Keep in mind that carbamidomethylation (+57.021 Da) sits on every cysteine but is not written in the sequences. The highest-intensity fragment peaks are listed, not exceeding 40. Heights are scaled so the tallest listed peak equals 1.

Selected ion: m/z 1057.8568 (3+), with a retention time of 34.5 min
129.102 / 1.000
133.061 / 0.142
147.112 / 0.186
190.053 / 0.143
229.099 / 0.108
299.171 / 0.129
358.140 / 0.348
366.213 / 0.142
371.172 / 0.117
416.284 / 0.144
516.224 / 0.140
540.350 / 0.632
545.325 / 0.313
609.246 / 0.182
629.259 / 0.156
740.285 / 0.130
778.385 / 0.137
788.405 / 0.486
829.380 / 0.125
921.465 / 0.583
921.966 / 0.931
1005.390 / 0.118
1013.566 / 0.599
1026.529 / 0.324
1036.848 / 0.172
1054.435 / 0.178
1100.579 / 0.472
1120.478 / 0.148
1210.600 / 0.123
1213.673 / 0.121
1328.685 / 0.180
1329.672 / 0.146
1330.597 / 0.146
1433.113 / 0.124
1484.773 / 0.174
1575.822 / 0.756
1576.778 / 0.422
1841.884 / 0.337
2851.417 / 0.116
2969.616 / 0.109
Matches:
1. (+42.01)-M(+15.99)KATESGAQSAPLPMEGVDISPKQDEGVLK: strong, 90%
Mods: acetylation on the N-terminus and oxidation on M1
Molecular formula: C134H223N35O49S2
Bond coverage: 12 of 29
Source protein: Peptidyl-prolyl cis-trans isomerase FKBP4 (FKBP4, Q02790)
Protein positions: 6-35
Fragment matches: 129.102 [y1-H2O], 921.966 [y17++ isotope], 1013.566 [y9], 921.465 [y17++], 788.405 [y7], 1100.579 [y10], 358.140 [PME internal], 1841.884 [y17], 1026.529 [y19++], 545.325 [y5], 147.112 [y1], 1328.685 [y12], 1484.773 [y14], 629.259 [PMEGVD internal], 1120.478 [b11], 1330.597 [b13], 416.284 [y4], 190.053 [b1], 516.224 [b10-H2O++], 1213.673 [y11], 371.172 [b3-H2O]

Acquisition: Organism(s): Homo sapiens. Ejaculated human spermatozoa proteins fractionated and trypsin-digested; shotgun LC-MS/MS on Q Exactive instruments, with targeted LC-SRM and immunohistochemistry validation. Experimental condition: material: ejaculated spermatozoa. The fragments were produced by HCD.